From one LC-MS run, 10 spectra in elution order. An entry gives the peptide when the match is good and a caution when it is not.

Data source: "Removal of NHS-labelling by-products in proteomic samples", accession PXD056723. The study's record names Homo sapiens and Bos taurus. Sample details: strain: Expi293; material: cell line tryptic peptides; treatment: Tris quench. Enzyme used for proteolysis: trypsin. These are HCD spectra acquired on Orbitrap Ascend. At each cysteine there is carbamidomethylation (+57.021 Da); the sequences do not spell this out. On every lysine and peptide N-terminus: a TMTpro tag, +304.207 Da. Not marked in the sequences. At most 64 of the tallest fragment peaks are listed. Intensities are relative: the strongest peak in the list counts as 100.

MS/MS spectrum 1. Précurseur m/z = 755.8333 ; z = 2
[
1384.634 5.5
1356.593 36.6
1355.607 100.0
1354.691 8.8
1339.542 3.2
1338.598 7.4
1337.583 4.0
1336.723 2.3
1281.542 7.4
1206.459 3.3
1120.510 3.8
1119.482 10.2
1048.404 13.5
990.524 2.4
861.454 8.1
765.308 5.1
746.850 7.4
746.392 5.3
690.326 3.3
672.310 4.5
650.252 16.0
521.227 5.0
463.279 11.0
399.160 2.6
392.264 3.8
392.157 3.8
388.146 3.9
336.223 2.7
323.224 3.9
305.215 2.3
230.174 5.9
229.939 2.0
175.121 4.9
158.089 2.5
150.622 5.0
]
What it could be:
* SAPGEDEECGR | 0.65
Interpreted peaks:
[
1384.634 5.5 [?]
1356.593 36.6 [?]
1355.607 100.0 [?]
1354.691 8.8 [?]
1339.542 3.2 [?]
1338.598 7.4 [?]
1337.583 4.0 [?]
1336.723 2.3 [?]
1281.542 7.4 [?]
1206.459 3.3 [?]
1120.510 3.8 [?]
1119.482 10.2 [?]
1048.404 13.5 [y9]
990.524 2.4 [?]
861.454 8.1 [?]
765.308 5.1 [?]
746.850 7.4 [?]
746.392 5.3 [b5]
690.326 3.3 [?]
672.310 4.5 [?]
650.252 16.0 [y5]
521.227 5.0 [?]
463.279 11.0 [b2]
399.160 2.6 [?]
392.264 3.8 [?]
392.157 3.8 [?]
388.146 3.9 [?]
336.223 2.7 [?]
323.224 3.9 [?]
305.215 2.3 [intact tag]
230.174 5.9 [?]
229.939 2.0 [?]
175.121 4.9 [y1]
158.089 2.5 [y1-NH3]
150.622 5.0 [?]
]

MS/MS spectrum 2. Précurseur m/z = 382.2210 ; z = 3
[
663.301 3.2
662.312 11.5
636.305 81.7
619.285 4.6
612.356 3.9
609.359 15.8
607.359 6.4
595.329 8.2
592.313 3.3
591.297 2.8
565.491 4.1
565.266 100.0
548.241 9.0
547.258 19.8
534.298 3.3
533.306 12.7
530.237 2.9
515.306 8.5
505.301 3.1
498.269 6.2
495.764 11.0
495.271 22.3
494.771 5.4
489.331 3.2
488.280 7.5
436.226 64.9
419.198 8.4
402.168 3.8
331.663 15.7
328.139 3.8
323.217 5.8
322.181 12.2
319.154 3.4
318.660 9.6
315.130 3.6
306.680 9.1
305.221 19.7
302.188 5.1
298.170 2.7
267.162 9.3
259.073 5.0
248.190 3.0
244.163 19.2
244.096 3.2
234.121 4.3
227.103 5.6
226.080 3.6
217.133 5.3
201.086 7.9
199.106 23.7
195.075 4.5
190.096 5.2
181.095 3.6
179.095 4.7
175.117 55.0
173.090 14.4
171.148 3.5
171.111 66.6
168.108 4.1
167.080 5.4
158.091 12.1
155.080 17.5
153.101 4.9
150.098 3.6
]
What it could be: no peptide assigned

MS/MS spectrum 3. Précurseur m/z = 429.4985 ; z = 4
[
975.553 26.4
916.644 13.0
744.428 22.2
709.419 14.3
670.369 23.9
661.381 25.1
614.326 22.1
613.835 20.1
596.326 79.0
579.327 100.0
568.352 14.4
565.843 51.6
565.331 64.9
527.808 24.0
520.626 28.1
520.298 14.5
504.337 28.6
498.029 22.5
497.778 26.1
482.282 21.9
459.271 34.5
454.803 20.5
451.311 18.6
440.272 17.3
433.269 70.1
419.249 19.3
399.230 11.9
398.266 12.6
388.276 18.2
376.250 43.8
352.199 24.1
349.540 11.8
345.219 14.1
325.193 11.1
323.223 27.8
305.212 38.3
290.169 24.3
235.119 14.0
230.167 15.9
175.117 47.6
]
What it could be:
* AIGDHFYKR | 0.75
Interpreted peaks:
[
975.553 26.4 [?]
916.644 13.0 [?]
744.428 22.2 [?]
709.419 14.3 [?]
670.369 23.9 [y8++]
661.381 25.1 [b4]
614.326 22.1 [?]
613.835 20.1 [y7++]
596.326 79.0 [?]
579.327 100.0 [?]
568.352 14.4 [?]
565.843 51.6 [?]
565.331 64.9 [?]
527.808 24.0 [y5++]
520.626 28.1 [?]
520.298 14.5 [?]
504.337 28.6 [?]
498.029 22.5 [?]
497.778 26.1 [?]
482.282 21.9 [?]
459.271 34.5 [y4++]
454.803 20.5 [?]
451.311 18.6 [?]
440.272 17.3 [?]
433.269 70.1 [?]
419.249 19.3 [?]
399.230 11.9 [?]
398.266 12.6 [?]
388.276 18.2 [?]
376.250 43.8 [b1]
352.199 24.1 [?]
349.540 11.8 [?]
345.219 14.1 [?]
325.193 11.1 [?]
323.223 27.8 [?]
305.212 38.3 [intact tag]
290.169 24.3 [?]
235.119 14.0 [?]
230.167 15.9 [?]
175.117 47.6 [y1]
]

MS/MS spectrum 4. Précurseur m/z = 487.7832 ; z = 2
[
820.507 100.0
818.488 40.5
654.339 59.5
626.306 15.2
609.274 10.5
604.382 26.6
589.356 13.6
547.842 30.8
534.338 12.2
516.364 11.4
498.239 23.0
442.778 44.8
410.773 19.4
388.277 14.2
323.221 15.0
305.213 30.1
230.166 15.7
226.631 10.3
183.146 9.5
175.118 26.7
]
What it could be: unassigned

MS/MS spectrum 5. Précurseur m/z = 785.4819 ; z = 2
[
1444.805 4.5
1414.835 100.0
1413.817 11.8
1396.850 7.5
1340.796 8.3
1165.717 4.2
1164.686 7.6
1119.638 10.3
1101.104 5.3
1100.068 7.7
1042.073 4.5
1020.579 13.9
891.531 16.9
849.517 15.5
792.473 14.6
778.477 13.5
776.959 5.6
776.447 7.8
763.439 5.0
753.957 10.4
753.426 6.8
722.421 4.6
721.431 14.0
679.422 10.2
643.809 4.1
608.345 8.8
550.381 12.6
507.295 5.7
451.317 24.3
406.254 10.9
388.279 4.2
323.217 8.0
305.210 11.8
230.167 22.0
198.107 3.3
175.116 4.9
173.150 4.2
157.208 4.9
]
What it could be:
* TTTIAVEVK | 0.90
Mods: only the fixed ones
Mass error: -9.0 ppm
Stretches of unproven order: none
Interpreted peaks:
[
1444.805 4.5 [?]
1414.835 100.0 [?]
1413.817 11.8 [?]
1396.850 7.5 [?]
1340.796 8.3 [?]
1165.717 4.2 [?]
1164.686 7.6 [y8]
1119.638 10.3 [b8]
1101.104 5.3 [?]
1100.068 7.7 [?]
1042.073 4.5 [?]
1020.579 13.9 [b7]
891.531 16.9 [b6]
849.517 15.5 [y5]
792.473 14.6 [b5]
778.477 13.5 [y4]
776.959 5.6 [precursor-NH3++]
776.447 7.8 [?]
763.439 5.0 [?]
753.957 10.4 [?]
753.426 6.8 [?]
722.421 4.6 [?]
721.431 14.0 [b4]
679.422 10.2 [y3]
643.809 4.1 [?]
608.345 8.8 [b3]
550.381 12.6 [y2]
507.295 5.7 [b2]
451.317 24.3 [y1]
406.254 10.9 [b1]
388.279 4.2 [?]
323.217 8.0 [?]
305.210 11.8 [intact tag]
230.167 22.0 [?]
198.107 3.3 [?]
175.116 4.9 [?]
173.150 4.2 [?]
157.208 4.9 [?]
]

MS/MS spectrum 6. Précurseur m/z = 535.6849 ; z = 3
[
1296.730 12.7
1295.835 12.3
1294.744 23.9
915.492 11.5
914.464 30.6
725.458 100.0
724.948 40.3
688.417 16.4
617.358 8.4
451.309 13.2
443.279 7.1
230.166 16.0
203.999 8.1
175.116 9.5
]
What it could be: no confident match

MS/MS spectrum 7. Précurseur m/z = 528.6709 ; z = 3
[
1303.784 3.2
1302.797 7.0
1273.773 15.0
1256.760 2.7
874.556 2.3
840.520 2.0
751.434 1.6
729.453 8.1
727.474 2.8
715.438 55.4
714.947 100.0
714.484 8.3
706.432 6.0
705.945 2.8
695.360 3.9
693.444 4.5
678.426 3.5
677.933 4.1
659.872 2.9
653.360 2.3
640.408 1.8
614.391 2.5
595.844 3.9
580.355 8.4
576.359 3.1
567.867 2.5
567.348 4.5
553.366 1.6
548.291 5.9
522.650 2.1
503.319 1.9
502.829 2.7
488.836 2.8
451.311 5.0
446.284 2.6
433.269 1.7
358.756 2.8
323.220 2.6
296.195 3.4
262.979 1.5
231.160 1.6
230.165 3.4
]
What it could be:
* RVAIFIEK | 0.80
Interpreted peaks:
[
1303.784 3.2 [?]
1302.797 7.0 [?]
1273.773 15.0 [?]
1256.760 2.7 [?]
874.556 2.3 [b5-NH3]
840.520 2.0 [y4]
751.434 1.6 [?]
729.453 8.1 [?]
727.474 2.8 [b4-NH3]
715.438 55.4 [?]
714.947 100.0 [?]
714.484 8.3 [?]
706.432 6.0 [?]
705.945 2.8 [?]
695.360 3.9 [?]
693.444 4.5 [y3]
678.426 3.5 [?]
677.933 4.1 [?]
659.872 2.9 [?]
653.360 2.3 [?]
640.408 1.8 [?]
614.391 2.5 [b3-NH3]
595.844 3.9 [?]
580.355 8.4 [y2]
576.359 3.1 [?]
567.867 2.5 [?]
567.348 4.5 [b7++]
553.366 1.6 [?]
548.291 5.9 [?]
522.650 2.1 [?]
503.319 1.9 [?]
502.829 2.7 [b6++]
488.836 2.8 [?]
451.311 5.0 [y1]
446.284 2.6 [b5++]
433.269 1.7 [?]
358.756 2.8 [?]
323.220 2.6 [?]
296.195 3.4 [?]
262.979 1.5 [?]
231.160 1.6 [b1++]
230.165 3.4 [?]
]

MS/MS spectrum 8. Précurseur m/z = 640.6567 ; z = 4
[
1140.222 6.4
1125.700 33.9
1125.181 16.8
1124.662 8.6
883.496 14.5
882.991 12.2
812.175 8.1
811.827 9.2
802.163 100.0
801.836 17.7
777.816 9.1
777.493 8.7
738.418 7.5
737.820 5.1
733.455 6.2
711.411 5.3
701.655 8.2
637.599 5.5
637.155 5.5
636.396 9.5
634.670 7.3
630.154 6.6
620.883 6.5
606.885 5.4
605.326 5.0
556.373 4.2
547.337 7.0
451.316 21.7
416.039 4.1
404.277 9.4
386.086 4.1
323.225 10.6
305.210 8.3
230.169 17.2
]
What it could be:
* VKQELLEEVKK | 0.85
Mods: only the fixed ones
Mass error: -6.9 ppm
Stretches of unproven order: K2-E4, E8-K10
Interpreted peaks:
[
1140.222 6.4 [?]
1125.700 33.9 [?]
1125.181 16.8 [?]
1124.662 8.6 [?]
883.496 14.5 [?]
882.991 12.2 [?]
812.175 8.1 [?]
811.827 9.2 [?]
802.163 100.0 [?]
801.836 17.7 [?]
777.816 9.1 [?]
777.493 8.7 [?]
738.418 7.5 [?]
737.820 5.1 [?]
733.455 6.2 [?]
711.411 5.3 [?]
701.655 8.2 [?]
637.599 5.5 [?]
637.155 5.5 [?]
636.396 9.5 [precursor-NH3++++]
634.670 7.3 [?]
630.154 6.6 [?]
620.883 6.5 [y5++]
606.885 5.4 [?]
605.326 5.0 [?]
556.373 4.2 [y4++]
547.337 7.0 [b4++]
451.316 21.7 [y1]
416.039 4.1 [?]
404.277 9.4 [b1]
386.086 4.1 [?]
323.225 10.6 [?]
305.210 8.3 [intact tag]
230.169 17.2 [?]
]

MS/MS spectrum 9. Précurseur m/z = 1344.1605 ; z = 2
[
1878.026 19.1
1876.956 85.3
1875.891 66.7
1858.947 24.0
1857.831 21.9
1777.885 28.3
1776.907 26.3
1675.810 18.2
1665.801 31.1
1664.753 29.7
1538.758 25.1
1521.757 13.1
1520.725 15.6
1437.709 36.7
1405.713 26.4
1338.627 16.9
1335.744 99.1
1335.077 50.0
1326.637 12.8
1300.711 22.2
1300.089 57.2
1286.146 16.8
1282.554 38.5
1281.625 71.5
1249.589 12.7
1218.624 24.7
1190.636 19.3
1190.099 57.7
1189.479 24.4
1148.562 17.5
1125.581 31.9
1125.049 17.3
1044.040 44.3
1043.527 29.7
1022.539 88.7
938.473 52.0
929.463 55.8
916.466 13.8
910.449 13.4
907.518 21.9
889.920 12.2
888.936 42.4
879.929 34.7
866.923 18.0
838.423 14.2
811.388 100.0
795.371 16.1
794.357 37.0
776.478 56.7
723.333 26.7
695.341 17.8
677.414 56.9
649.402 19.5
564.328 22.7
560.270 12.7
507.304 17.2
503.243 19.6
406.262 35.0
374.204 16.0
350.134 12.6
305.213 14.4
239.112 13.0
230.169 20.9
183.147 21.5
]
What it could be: not identified

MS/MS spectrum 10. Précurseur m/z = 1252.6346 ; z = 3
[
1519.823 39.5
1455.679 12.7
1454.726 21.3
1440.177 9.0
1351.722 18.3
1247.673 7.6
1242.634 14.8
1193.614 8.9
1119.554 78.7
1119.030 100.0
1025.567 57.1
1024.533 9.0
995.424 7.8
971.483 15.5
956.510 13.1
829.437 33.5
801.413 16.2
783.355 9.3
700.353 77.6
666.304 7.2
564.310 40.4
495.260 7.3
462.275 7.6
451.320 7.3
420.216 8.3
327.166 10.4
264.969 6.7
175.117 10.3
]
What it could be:
* GAMPPAPVPAGTPAPPGPATMMPDGTLGLTPPTTER | 0.60
Interpreted peaks:
[
1519.823 39.5 [b14]
1455.679 12.7 [y30-NH3++]
1454.726 21.3 [y14]
1440.177 9.0 [?]
1351.722 18.3 [b12]
1247.673 7.6 [?]
1242.634 14.8 [y12]
1193.614 8.9 [?]
1119.554 78.7 [?]
1119.030 100.0 [y22++]
1025.567 57.1 [b8]
1024.533 9.0 [?]
995.424 7.8 [?]
971.483 15.5 [?]
956.510 13.1 [?]
829.437 33.5 [b6]
801.413 16.2 [y7]
783.355 9.3 [?]
700.353 77.6 [y6]
666.304 7.2 [?]
564.310 40.4 [b3]
495.260 7.3 [?]
462.275 7.6 [?]
451.320 7.3 [?]
420.216 8.3 [internal-PAPPG]
327.166 10.4 [internal-PAGT]
264.969 6.7 [?]
175.117 10.3 [y1]
]